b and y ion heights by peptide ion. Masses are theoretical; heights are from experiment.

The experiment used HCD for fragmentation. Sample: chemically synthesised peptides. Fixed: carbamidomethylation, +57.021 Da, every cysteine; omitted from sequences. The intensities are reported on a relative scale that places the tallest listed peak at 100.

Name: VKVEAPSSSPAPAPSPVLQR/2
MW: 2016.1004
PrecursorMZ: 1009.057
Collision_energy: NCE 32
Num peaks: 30
175.119 6 y1
228.171 19 b2
303.178 3 y2
327.239 13 b3
416.262 5 y3
527.319 26 b5
566.827 3 y11++
612.383 10 y5
624.372 2 b6
699.415 1 y6
711.404 2 b7
745.902 13 y15++
781.420 7 y16++
796.468 23 y7
798.436 4 b8
885.468 11 b9
959.523 5 y19++
964.557 38 y9
1035.595 5 y10
1053.557 8 b11
1132.647 61 y11
1219.679 17 y12
1221.647 6 b13
1306.711 9 y13
1393.743 9 y14
1405.732 1 b15
1490.796 100 y15
1561.833 19 y16
1690.876 11 y17
1789.944 5 y18

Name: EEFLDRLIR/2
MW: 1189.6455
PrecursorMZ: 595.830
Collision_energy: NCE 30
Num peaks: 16
175.119 77 y1
259.092 22 b2
279.198 100 y4++
288.203 8 y2
336.711 2 y5++
393.253 3 y6++
401.287 10 y3
406.161 8 b3
466.787 74 y7++
531.309 57 y8++
557.388 21 y4
634.272 7 b5
672.415 2 y5
790.373 6 b6
903.457 8 b7
1016.541 39 b8

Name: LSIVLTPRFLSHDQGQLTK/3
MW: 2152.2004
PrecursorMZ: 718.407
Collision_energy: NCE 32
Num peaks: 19
147.113 11 y1
201.123 34 b2
248.160 8 y2
314.207 16 b3
361.245 4 y3
413.276 5 b4
514.319 3 b9++
546.325 8 y5
674.383 18 y6
763.907 33 y13++
789.410 13 y7
814.431 35 y14++
870.973 86 y15++
896.989 9 b16++
920.507 100 y16++
926.469 5 y8
977.049 32 y17++
1013.501 4 y9
1020.565 45 y18++

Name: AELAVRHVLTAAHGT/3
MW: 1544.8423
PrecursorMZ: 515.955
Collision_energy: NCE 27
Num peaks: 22
177.087 8 y2
201.087 69 b2
314.146 14 y3
314.171 8 b3
385.183 3 y4
385.208 3 b4
389.222 28 b7++
438.756 44 b8++
453.743 3 y9++
456.220 8 y5
495.298 22 b9++
531.794 8 y10++
545.822 6 b10++
557.268 31 y6
581.328 33 y11++
616.859 86 b12++
640.378 6 b6
670.352 28 y7
673.389 100 y13++
685.389 6 b13++
737.910 11 y14++
777.437 22 b7

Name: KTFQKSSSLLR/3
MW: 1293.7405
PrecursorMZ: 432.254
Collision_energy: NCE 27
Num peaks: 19
175.119 14 y1
230.150 3 b2
288.203 12 y2
331.695 3 y6++
360.706 9 b6++
377.218 3 b3
395.743 10 y7++
401.287 16 y3
404.222 3 b7++
459.772 12 y8++
488.319 34 y4
505.277 7 b4
533.306 45 y9++
575.351 57 y5
583.830 100 y10++
633.372 10 b5
662.383 62 y6
790.478 21 y7
918.537 9 y8

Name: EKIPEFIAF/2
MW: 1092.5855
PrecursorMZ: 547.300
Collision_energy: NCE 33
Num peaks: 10
166.086 100 y1
237.123 52 y2
258.145 8 b2
371.229 22 b3
372.700 2 b6++
597.324 4 b5
723.371 3 y6
744.393 47 b6
857.477 18 b7
928.514 7 b8

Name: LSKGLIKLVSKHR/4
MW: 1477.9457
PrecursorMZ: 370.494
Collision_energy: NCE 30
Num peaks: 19
156.593 12 y2++
175.119 35 y1
201.123 7 b2
264.156 7 y4++
312.178 34 y2
313.690 14 y5++
370.232 43 y6++
386.240 15 b4
426.950 21 y11+++
434.280 40 y7++
440.273 14 y3
455.961 29 y12+++
490.822 12 y8++
499.324 17 b5
527.305 60 y4
575.875 100 y10++
626.373 37 y5
739.457 35 y6
867.552 13 y7